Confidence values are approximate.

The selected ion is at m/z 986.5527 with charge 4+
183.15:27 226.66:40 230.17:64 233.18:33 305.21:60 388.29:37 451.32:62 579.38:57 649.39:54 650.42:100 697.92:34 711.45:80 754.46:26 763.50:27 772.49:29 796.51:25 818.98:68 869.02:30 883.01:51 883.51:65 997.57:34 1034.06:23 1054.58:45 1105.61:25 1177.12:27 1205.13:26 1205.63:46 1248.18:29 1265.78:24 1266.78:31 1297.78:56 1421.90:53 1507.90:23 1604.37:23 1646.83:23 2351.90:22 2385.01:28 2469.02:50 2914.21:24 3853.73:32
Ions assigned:
m/z 451.32: y1 +K(tmtpro)
m/z 579.38: y2 +Q
m/z 650.42: y3 +A
m/z 763.50: y4 +L
m/z 1421.90: y7 +PEK(tmtpro)
m/z 711.45: y7(2+)
m/z 796.51: y9(2+) +GL
m/z 1297.78: b9
m/z 649.39: b9(2+)
m/z 697.92: b10(2+) +P
m/z 754.46: b11(2+) +L
m/z 818.98: b12(2+) +E
m/z 883.01: b13(2+) +Q
m/z 1054.58: b16(2+) +LDD
m/z 1205.13: b19(2+) +EDG
m/z 772.49: internal LPEK(tmtpro)
m/z 305.21: intact tag
m/z 883.51: b13(2+) iso1
m/z 1205.63: b19(2+) iso1
Best match: (tmtpro)-TTPRPVIVEPLEQLDDEDGLPEK(tmtpro)LAQK(tmtpro) (very strong, 99%)
Modified residues: a TMTpro tag on the N-terminus, a TMTpro tag on K23 and a TMTpro tag on K27; Formula: C157[13C]21H295N37[15N]6O55; Precursor mass error: -8.1 ppm; Explained intensity: 60%; Backbone bonds with an ion: 13 of 26; Source protein: Splicing factor, proline- and glutamine-rich (SFPQ, P23246); Protein positions: 440-466; Taxon: Homo sapiens

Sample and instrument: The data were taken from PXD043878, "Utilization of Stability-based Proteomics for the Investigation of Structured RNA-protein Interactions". The sample derives from Homo sapiens. The digest was prepared with trypsin. Precursors were fragmented using HCD; instrument: Orbitrap Exploris 480.